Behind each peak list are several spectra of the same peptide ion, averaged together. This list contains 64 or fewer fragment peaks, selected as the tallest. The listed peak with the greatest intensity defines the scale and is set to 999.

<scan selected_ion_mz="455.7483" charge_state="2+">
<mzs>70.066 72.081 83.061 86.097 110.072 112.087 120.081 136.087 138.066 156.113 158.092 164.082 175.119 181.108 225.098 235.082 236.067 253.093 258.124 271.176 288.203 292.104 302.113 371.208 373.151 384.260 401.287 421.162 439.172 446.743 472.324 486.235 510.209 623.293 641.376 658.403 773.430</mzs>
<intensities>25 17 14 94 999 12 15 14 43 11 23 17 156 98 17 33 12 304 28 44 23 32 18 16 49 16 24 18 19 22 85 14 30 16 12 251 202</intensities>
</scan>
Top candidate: HDWAILR
How sure: confident
Competing matches: none in contention
Modified residues: none
Molecular formula: C42H63N13O10
Calculated monoisotopic mass: 909.4821 Da
Bonds covered: 6 of 6
Peak annotations: imm. H (110.07), b_2 (253.09), y_5 (658.40), y_6 (773.43), y_1 (175.12), imm. L/I (86.10), y_4 (472.32), internal DWA (373.15), y_2-NH3 (271.18), b_2-H2O (235.08), b_4 (510.21), internal WA (258.12), y_3 (401.29), y_2 (288.20), y_1-NH3 (158.09), precursor-H2O^2+ (446.74), b_3 (439.17), b_3-H2O (421.16), internal DW (302.11), a_2 (225.10), internal WAI (371.21), y_3-NH3 (384.26), b_5 (623.29), internal DWAI (486.24), y_5-NH3 (641.38), imm. R-NH3 (112.09)

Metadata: Sample: Escherichia coli. Fragmentation used: HCD.